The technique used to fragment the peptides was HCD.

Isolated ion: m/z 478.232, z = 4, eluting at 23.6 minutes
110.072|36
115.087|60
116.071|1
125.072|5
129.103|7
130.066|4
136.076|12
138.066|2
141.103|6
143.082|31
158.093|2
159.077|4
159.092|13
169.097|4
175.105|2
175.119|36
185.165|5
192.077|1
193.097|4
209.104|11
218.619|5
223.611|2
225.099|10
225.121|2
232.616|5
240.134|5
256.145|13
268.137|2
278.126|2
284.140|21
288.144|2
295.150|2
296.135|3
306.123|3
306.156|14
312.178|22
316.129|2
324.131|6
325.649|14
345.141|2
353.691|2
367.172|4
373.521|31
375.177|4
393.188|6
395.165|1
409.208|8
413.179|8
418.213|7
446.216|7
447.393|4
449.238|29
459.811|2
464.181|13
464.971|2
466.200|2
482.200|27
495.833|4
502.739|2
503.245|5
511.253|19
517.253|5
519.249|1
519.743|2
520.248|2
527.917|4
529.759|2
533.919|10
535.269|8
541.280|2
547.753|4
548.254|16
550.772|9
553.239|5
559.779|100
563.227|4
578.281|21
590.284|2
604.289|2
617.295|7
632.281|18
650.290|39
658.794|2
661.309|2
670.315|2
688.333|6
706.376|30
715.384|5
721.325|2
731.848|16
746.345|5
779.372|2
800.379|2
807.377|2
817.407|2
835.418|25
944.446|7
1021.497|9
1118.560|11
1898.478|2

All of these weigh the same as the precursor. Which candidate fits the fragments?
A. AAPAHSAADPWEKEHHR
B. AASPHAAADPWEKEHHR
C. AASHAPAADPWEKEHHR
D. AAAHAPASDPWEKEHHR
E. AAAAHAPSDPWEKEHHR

A, that is, AAPAHSAADPWEKEHHR.

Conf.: 99%
Marked peaks: {"Imm-H": 110.072, "a2": 115.087, "b2-H2O": 125.072, "int. AP-CO": 141.103, "b2": 143.082, "y1-NH3": 158.093, "int. SA": 159.077, "Imm-W": 159.092, "int. AP": 169.097, "y1": 175.119, "int. AH": 209.104, "int. HS": 225.099, "y3++": 225.121, "b3": 240.134, "int. PW-CO": 256.145, "b6++": 268.137, "int. AHS-H2O": 278.126, "int. PW": 284.140, "y2-NH3": 295.150, "int. AHS": 296.135, "int. PAH": 306.156, "y2": 312.178, "int. WE": 316.129, "int. SAAD": 345.141, "y5++": 353.691, "int. AHSA": 367.172, "y8+++": 373.521, "int. PAHS": 393.188, "y6-H2O++": 409.208, "int. PWE": 413.179, "y6++": 418.213, "y3": 449.238, "y7-NH3++": 502.739, "y7++": 511.253, "b6-H2O": 517.253, "y13+++": 533.919, "b6": 535.269, "int. PWEK": 541.280, "y8-H2O++": 550.772, "y8++": 559.779, "y4": 578.281, "y9++": 617.295, "y11++": 688.333, "y5": 706.376, "y12++": 731.848, "y13++": 800.379, "int. PWEKEH": 807.377, "y6-H2O": 817.407, "y6": 835.418, "y7": 1021.497, "y8": 1118.560}